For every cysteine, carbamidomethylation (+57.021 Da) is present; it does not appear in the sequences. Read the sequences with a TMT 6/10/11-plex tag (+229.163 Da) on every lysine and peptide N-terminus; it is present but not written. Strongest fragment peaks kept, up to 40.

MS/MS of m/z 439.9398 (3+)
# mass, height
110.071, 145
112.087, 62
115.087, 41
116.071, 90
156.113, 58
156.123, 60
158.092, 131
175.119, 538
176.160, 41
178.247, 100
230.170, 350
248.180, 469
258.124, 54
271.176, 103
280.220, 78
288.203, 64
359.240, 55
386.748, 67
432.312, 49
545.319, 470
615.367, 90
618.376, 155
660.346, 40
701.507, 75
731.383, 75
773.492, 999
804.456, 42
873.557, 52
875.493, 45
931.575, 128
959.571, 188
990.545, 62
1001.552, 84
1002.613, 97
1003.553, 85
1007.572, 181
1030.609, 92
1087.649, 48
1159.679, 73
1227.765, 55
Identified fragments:
y1 +R	175.119
y2 +L	288.203
y3 +A	359.240
y4 +W	545.319
y5 +D	660.346
y6 +A	731.383
b3 +KAD	773.492
b4 +W	959.571
b5 +A	1030.609
y1-NH3	158.092
y2-NH3	271.176
a4	931.575
a5	1002.613
WA internal	258.124
imm(R-NH3)	112.087
whole tag	230.170
Sequence: KADWALR (firm, 99%)
Elemental formula: C55[13C]8H102N14[15N]2O14
Monoisotopic mass: 1316.7971 Da
Intensity explained: 61%
Bond coverage: 6 of 6
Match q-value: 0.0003
Precursor neutral mass: 1316.798 Da

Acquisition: Species: Homo sapiens. Conditions of this sample: material: secretome (cell culture supernatant). Protease for the digest: trypsin. The instrument in this experiment was Q Exactive.